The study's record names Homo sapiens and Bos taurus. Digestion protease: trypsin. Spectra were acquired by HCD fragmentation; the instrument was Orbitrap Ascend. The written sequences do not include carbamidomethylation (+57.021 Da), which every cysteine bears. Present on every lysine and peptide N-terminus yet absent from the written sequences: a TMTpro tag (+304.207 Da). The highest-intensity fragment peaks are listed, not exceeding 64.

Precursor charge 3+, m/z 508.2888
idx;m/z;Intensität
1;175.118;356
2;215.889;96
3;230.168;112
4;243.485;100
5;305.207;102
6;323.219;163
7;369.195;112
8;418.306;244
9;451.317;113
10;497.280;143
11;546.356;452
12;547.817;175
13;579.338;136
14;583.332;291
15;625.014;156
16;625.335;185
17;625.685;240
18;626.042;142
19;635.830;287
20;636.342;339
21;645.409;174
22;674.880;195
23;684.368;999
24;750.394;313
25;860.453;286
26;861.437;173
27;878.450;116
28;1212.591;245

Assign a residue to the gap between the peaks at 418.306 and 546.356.
Observed difference: 128.050. Matching residue: glutamine (Q). Residue mass: 128.059.

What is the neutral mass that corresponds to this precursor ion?
1521.845 Da [(m/z − 1.00728) × 3].

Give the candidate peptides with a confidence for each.
LQVQNGPIGHR, 90%

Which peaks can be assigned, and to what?
175.118,y1+
369.195,y3+
418.306,b1+
546.356,b2+
579.338,y5+
636.342,y6+
645.409,b3+
674.880,b10++
750.394,y7+
861.437,y8-NH3+
878.450,y8+

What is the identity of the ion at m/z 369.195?
mz=369.195; ion=y3+; description=the last 3 residues (GHR), charge 1+